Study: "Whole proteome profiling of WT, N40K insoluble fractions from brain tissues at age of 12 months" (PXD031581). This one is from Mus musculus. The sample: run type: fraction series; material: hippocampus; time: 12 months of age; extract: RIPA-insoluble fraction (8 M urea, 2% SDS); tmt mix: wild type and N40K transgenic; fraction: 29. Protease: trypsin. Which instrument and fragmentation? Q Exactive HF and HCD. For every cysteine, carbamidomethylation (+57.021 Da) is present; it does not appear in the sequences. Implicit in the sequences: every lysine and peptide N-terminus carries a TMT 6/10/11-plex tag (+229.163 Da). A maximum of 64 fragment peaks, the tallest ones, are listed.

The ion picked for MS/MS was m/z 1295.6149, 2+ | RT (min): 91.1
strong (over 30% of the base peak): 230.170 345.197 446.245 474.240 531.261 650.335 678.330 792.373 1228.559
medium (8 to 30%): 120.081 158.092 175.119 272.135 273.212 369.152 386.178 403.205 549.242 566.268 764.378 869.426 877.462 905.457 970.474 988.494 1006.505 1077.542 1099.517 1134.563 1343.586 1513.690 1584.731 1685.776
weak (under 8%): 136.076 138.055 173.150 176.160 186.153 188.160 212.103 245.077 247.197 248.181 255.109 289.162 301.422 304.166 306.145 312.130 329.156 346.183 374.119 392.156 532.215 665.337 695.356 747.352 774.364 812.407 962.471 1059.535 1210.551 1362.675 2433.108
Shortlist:
1. DEGFNITAGIDEETGFVYGGNR - near certain, 99%
Chemical formula: C110[13C]4H169N28[15N]O40 | Theoretical neutral mass: 2589.2186 Da | Mass error: -1.3 ppm | Bonds covered: 21 of 21 | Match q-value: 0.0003 | Source protein: Glycogen debranching enzyme (Agl, F8VPN4) | Protein's organism: Mus musculus | Neutral mass: 2589.215 Da
Identified fragments: {"b5": 792.37, "b1": 345.20, "whole tag": 230.17, "a4": 650.34, "y11": 1228.56, "b2": 474.24, "b3": 531.26, "b4": 678.33, "a2": 446.25, "b6": 905.46, "a5": 764.38, "y1": 175.12, "y9": 970.47, "y5": 566.27, "y4": 403.21, "b7": 1006.51, "a6": 877.46, "immonium F": 120.08, "y5-NH3": 549.24, "y16": 1685.78, "b7-H2O": 988.49, "b9": 1134.56, "y15": 1584.73, "y10": 1099.52, "y8": 869.43, "y2-NH3": 272.14, "y14": 1513.69, "y1-NH3": 158.09, "y4-NH3": 386.18, "b8": 1077.54, "y12": 1343.59, "y6": 665.34, "int TGF": 306.15, "y11-H2O": 1210.55, "b11": 1362.68, "y3": 346.18, "b5-H2O": 774.36, "immonium Y": 136.08, "b8-H2O": 1059.54, "y2": 289.16, "y7": 812.41, "y3-NH3": 329.16, "int DEE": 374.12, "int DE": 245.08, "int YGGN": 392.16, "int GFV": 304.17}